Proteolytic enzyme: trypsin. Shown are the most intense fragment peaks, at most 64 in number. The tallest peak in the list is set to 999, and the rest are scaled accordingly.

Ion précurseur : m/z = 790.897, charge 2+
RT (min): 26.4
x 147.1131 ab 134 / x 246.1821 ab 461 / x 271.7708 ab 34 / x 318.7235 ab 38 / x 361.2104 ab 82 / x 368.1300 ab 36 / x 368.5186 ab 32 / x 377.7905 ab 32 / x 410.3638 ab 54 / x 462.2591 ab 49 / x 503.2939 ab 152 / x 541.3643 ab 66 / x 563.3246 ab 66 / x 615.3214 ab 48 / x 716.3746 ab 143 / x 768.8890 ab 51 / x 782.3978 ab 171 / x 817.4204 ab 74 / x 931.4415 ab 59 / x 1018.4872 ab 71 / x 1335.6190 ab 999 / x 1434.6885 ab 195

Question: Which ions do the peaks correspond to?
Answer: 147.1131: y1 +K, 246.1821: y2 +V, 361.2104: y3 +D, 462.2591: y4 +T, 615.3214: b6, 716.3746: b7 +T, 817.4204: b8 +T, 1018.4872: b10 +NS, 1335.6190: b13 +TTD, 1434.6885: b14 +V, 782.3978: prec-NH3^2+

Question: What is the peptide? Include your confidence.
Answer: RAAQSTTTNSTTDVK, probability 99%

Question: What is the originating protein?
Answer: Clustered mitochondria protein (FMT, F4J5S1), residues 12 to 26 (other genes whose proteins hold it: 5).

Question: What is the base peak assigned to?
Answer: You are looking at b13 at m/z 1335.6190, which corresponds to the first 13 residues (RAAQSTTTNSTTD), charge 1+.

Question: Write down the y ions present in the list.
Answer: y1, y2, y3 and y4.

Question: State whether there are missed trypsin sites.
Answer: 1: after R1.